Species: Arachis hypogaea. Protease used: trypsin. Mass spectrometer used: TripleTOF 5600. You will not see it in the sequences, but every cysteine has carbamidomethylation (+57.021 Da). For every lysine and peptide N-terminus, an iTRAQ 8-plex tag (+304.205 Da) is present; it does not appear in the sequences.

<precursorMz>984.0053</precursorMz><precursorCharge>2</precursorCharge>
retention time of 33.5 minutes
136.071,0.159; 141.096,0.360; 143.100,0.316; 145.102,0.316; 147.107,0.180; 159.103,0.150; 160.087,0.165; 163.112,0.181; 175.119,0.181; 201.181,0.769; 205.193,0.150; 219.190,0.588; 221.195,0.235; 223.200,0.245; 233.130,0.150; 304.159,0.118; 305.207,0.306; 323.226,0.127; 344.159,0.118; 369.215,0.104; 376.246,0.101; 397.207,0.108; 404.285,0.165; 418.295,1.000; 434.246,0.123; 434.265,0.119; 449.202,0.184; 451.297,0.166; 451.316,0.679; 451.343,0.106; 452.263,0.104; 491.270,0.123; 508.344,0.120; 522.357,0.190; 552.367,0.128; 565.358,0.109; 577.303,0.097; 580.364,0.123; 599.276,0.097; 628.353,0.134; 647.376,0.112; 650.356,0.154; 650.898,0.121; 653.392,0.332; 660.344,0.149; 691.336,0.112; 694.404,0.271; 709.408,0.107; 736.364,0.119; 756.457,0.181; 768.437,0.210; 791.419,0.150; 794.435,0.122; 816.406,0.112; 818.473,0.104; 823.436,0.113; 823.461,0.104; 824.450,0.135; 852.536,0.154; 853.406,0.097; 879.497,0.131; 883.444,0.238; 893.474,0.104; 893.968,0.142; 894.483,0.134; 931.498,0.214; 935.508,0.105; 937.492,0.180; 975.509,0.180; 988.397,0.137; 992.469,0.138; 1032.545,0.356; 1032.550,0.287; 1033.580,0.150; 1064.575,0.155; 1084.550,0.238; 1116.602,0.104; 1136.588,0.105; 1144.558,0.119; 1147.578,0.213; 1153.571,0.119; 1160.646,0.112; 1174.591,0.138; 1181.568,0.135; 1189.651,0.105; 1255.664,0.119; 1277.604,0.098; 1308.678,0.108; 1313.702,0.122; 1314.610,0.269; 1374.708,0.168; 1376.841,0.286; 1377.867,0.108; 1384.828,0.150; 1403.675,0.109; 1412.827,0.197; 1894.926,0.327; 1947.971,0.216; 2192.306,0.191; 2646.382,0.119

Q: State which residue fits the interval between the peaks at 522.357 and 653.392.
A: The match is methionine (M): gap 131.035, residue mass 131.040.

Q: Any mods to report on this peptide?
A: No, nothing to report.

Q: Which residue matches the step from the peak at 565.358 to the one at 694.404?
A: The step is 129.046; glutamate (E) has residue mass 129.043 and matches it.

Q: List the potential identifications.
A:
1. LFEENFDDMAK [0.99]

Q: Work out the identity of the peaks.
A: 418.295 (b1), 451.316 (y1), 653.392 (y3), 694.404 (b3), 1314.610 (b8), 883.444 (y5), 1084.550 (b6), 522.357 (y2), 937.492 (b5), 1181.568 (b7-H2O), 1144.558 (y7), 565.358 (b2)